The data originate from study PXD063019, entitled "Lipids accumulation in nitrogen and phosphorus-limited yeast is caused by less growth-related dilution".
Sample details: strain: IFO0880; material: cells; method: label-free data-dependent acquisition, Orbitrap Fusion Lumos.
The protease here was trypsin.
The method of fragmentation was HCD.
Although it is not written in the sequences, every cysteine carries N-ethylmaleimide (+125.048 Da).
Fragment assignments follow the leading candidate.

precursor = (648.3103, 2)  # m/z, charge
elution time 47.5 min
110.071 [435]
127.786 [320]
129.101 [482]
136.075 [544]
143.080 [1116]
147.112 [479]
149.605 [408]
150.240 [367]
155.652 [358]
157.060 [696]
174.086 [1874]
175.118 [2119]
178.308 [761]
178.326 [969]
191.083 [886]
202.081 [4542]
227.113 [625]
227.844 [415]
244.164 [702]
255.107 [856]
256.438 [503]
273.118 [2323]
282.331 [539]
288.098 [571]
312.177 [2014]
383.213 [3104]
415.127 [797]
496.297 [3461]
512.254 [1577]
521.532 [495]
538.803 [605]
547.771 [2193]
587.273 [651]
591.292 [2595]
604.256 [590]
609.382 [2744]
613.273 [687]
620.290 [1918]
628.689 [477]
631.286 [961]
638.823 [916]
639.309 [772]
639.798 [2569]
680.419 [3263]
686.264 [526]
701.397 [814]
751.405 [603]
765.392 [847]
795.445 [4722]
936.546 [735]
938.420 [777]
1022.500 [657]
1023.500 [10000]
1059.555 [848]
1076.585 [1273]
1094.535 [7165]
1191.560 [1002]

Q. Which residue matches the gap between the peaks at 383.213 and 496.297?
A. The residue mass of leucine or isoleucine (L/I) is 113.084, which matches the gap of 113.084.

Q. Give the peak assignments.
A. [(175.118, "y1+"), (312.177, "y2+"), (383.213, "y3+"), (496.297, "y4+"), (609.382, "y5+"), (680.419, "y6+"), (795.445, "y7+"), (1023.500, "y8+"), (512.254, "y8++"), (1094.535, "y9+"), (547.771, "y9++"), (591.292, "y10++"), (202.081, "b2+"), (273.118, "b3+"), (255.107, "b3-H2O+"), (174.086, "a2+"), (639.309, "precursor-H2O++"), (639.798, "precursor-NH3++"), (415.127, "internal ACD"), (110.071, "imm(H)")]

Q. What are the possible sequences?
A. NSACDALLAHR
Confidence: very high, 99%
Competing matches: none